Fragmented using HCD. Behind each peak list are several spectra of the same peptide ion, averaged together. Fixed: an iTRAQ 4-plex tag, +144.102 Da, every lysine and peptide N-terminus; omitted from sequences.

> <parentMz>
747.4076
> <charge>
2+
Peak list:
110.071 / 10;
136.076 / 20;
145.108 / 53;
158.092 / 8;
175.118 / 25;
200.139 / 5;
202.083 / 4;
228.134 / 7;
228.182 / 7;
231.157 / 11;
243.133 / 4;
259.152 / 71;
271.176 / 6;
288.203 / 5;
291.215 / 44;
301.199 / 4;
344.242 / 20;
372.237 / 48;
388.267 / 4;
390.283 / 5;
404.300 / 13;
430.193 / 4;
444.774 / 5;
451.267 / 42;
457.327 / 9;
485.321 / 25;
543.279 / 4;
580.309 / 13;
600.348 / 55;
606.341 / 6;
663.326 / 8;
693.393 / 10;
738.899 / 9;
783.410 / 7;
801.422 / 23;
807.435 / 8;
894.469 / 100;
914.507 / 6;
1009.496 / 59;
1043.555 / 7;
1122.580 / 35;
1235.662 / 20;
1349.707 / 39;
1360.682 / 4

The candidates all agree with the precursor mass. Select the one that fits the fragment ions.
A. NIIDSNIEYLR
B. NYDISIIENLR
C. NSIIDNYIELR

The peptide is NIIDSNIEYLR (A). Totals of matched b and y ions: 17 for A, 4 for B and 7 for C.

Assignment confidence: 0.99
Peak annotations: 136.08 imm. Y, 145.11 cleaved tag, 158.09 y1-NH3, 175.12 y1, 200.14 int. NI-CO, 202.08 int. SN, 228.13 int. NI, 231.16 a1, 243.13 int. IE, 259.15 b1, 271.18 y2-NH3, 288.20 y2, 344.24 a2, 372.24 b2, 430.19 int. IDSN, 451.27 y3, 457.33 a3, 485.32 b3, 580.31 y4, 600.35 b4, 693.39 y5, 738.90 precursor-NH3^2, 783.41 b6-H2O, 801.42 b6, 807.44 y6, 894.47 y7, 914.51 b7, 1009.50 y8, 1043.56 b8, 1122.58 y9, 1235.66 y10